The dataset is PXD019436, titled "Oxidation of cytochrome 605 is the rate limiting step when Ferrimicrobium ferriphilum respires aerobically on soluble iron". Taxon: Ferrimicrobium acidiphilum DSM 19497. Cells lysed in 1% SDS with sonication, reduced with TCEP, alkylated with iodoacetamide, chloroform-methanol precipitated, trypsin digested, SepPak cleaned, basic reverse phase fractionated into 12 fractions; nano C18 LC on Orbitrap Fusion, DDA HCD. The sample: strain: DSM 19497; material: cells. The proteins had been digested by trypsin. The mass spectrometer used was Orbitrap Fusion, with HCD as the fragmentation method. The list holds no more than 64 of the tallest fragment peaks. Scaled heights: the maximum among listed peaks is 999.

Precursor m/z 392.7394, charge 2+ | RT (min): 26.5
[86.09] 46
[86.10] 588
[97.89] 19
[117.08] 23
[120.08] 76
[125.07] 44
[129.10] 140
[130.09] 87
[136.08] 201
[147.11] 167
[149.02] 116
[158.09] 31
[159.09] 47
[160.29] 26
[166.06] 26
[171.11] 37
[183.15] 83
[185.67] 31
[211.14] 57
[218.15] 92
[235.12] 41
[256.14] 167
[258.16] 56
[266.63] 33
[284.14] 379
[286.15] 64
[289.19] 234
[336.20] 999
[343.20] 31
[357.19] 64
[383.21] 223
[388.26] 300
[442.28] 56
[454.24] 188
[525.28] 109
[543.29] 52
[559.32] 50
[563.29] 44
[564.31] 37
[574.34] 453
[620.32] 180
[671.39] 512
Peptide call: IPWVAAK
P(correct): 0.99
Modified residues: none
Chemical formula: C39H61N9O8
Theoretical neutral mass: 783.4643 Da
Backbone bonds with an ion: 6 of 6
Source protein: Glutamine synthetase (glnII, A0A0D8FUH5)
Residues: 293-299
Neutral mass: 783.464 Da
Residues the ladder does not order: none
Peaks accounted for:
immonium L/I 86.10
y1-H2O 129.10
y1-NH3 130.09
y1 147.11
immonium W 159.09
int. VA 171.11
a2 183.15
b2 211.14
y2 218.15
int. PW-CO 256.14
int. WV-CO 258.16
int. PW 284.14
int. WV 286.15
y3 289.19
y6^2 336.20
int. WVA 357.19
int. PWV 383.21
y4 388.26
int. PWVA 454.24
int. PWVAA 525.28
y5 574.34
y6 671.39